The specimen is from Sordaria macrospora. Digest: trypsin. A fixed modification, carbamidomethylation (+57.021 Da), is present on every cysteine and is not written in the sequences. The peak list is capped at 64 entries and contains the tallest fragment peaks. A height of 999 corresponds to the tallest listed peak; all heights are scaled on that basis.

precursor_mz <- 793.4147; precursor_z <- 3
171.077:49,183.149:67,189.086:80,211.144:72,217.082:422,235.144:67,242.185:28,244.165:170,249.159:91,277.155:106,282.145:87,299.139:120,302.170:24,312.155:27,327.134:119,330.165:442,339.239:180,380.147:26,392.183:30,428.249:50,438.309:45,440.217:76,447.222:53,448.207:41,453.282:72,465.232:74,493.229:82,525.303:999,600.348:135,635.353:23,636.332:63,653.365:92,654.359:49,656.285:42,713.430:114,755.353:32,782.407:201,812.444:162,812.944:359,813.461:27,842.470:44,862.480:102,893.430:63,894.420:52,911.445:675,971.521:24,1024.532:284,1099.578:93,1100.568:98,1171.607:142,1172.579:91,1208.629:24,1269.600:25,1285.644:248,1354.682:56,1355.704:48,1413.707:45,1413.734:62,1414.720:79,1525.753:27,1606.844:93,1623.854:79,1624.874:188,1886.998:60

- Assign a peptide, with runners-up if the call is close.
  TDLYYVPLKNFIEEQPPSPK (99%)

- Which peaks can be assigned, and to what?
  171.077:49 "unknown",183.149:67 "int(PL-CO)",189.086:80 "a2",211.144:72 "int(PL)",217.082:422 "b2",235.144:67 "unknown",242.185:28 "int(LK)",244.165:170 "y2",249.159:91 "int(LY-CO)",277.155:106 "int(LY)",282.145:87 "int(PPS)",299.139:120 "int(YY-CO)",302.170:24 "a3",312.155:27 "b3-H2O",327.134:119 "int(YY)",330.165:442 "b3",339.239:180 "int(PLK)",380.147:26 "unknown",392.183:30 "int(DLY)",428.249:50 "y4",438.309:45 "int(VPLK)",440.217:76 "int(LYY)",447.222:53 "y8-H2O^2+",448.207:41 "unknown",453.282:72 "int(PLKN)",465.232:74 "a4",493.229:82 "b4",525.303:999 "y5",600.348:135 "int(PLKNF)",635.353:23 "y6-H2O",636.332:63 "y6-NH3",653.365:92 "y6",654.359:49 "unknown",656.285:42 "b5",713.430:114 "int(PLKNFI)",755.353:32 "b6",782.407:201 "y7",812.444:162 "y14^2+",812.944:359 "unknown",813.461:27 "unknown",842.470:44 "unknown",862.480:102 "unknown",893.430:63 "y8-H2O",894.420:52 "y8-NH3",911.445:675 "y8",971.521:24 "unknown",1024.532:284 "y9",1099.578:93 "unknown",1100.568:98 "unknown",1171.607:142 "y10",1172.579:91 "unknown",1208.629:24 "unknown",1269.600:25 "unknown",1285.644:248 "y11",1354.682:56 "unknown",1355.704:48 "unknown",1413.707:45 "unknown",1413.734:62 "y12",1414.720:79 "unknown",1525.753:27 "unknown",1606.844:93 "y14-NH3",1623.854:79 "y14",1624.874:188 "unknown",1886.998:60 "unknown"

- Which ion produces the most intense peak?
  mz=525.303; ion=y5; description=the last 5 residues (PPSPK), charge 1+

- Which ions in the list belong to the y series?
  y2, y4, y5, y6, y7, y8, y9, y10, y11, y12 and y14.